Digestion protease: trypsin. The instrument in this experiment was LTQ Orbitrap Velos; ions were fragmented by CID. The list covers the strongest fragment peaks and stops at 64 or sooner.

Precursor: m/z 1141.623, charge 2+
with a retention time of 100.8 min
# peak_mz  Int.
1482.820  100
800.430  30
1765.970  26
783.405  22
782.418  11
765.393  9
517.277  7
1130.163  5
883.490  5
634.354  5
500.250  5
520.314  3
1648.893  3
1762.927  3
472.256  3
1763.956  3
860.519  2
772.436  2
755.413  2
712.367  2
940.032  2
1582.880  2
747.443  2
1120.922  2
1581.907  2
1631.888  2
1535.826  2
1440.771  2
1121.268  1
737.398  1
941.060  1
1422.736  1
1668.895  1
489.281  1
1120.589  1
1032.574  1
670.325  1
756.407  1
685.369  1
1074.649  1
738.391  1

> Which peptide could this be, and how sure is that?
FAANLPSVPPDELALLNPYLK
Reliability: 99%

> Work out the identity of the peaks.
489.281  a5
500.250  b5-NH3
517.277  b5
520.314  y4
634.354  y5
747.443  y6
772.436  a8
782.418  b8-H2O
783.405  b8-NH3
800.430  b8
860.519  y7
883.490  y16^2
940.032  y17^2
1032.574  y19^2
1422.736  b14
1482.820  y13
1535.826  b15
1581.907  y14
1631.888  b16-NH3
1648.893  b16
1762.927  b17
1765.970  y16

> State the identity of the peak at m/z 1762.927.
m/z: 1762.927 | Ion: b17 | Description: the first 17 residues (FAANLPSVPPDELALLN), charge 1+